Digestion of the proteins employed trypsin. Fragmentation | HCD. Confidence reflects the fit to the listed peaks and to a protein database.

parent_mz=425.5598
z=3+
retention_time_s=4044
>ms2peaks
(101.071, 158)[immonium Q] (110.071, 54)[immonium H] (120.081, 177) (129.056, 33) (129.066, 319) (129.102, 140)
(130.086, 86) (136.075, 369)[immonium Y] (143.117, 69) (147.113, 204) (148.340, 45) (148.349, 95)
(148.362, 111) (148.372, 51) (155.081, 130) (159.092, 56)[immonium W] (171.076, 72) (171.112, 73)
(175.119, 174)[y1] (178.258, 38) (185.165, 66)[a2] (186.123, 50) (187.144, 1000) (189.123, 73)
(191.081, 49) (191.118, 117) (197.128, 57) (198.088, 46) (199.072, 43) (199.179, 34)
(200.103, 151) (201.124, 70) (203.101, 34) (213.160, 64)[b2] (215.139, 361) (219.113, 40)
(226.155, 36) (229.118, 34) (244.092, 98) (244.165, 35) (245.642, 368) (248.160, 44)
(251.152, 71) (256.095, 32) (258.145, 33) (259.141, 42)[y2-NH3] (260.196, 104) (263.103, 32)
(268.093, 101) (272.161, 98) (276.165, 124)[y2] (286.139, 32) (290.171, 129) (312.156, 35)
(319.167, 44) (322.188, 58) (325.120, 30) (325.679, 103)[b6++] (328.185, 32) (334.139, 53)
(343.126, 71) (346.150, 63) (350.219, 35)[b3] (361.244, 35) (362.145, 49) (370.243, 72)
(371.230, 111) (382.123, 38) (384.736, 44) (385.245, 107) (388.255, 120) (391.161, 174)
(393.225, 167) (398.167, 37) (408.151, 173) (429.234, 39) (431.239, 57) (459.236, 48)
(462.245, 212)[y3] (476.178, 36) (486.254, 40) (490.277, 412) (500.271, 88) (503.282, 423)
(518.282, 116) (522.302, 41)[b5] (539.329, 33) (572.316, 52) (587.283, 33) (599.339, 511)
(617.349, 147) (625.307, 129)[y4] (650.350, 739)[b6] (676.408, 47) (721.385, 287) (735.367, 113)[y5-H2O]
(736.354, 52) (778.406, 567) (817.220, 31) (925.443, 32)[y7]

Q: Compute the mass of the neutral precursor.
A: The neutral mass is 1273.658 Da, from (m/z − 1.00728) × 3.

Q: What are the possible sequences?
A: VLHTAQYWTR (99%)
Apparently also in the isolation window: AGAFDQLK, 2+, precursor 425.23. Ions: 129.066: b2 | 147.113: y1 | 200.103: b3 | 260.196: y2 | 388.255: y3 | 503.282: y4 | 721.385: y6 | 778.406: y7